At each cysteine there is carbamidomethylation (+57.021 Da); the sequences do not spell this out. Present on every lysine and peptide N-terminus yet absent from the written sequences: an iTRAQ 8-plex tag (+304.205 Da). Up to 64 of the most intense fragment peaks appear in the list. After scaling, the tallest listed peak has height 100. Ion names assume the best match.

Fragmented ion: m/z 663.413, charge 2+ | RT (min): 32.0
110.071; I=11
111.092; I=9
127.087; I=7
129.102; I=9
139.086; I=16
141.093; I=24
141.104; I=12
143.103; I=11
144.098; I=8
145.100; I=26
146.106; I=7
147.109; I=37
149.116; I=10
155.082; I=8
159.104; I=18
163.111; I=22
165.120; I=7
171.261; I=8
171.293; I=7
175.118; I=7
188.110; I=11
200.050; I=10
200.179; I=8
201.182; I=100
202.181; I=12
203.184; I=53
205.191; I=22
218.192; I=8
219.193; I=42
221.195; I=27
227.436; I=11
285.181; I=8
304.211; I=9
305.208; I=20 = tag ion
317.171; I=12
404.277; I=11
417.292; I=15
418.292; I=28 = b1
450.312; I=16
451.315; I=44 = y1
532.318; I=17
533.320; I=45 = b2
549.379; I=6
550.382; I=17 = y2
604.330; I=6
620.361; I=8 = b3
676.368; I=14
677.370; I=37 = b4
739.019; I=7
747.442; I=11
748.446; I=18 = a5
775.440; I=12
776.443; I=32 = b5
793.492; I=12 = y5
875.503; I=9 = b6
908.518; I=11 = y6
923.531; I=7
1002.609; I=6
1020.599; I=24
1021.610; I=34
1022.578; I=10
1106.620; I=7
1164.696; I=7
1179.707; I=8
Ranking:
  LDSGVVK: fairly confident, 95%
Chemical formula: C45[13C]14H104N14[15N]2O17 | Observed mass: 1324.811 Da | Order not shown by the fragments: none

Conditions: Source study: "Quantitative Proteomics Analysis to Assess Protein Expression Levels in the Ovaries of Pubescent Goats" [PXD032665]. The origin of the sample is Capra hircus. Experimental condition: strain: Anhui white goat; material: ovary; itraq mix: prepubertal and pubertal ovaries. Peptides were generated by digestion with trypsin. Acquired on Q Exactive HF.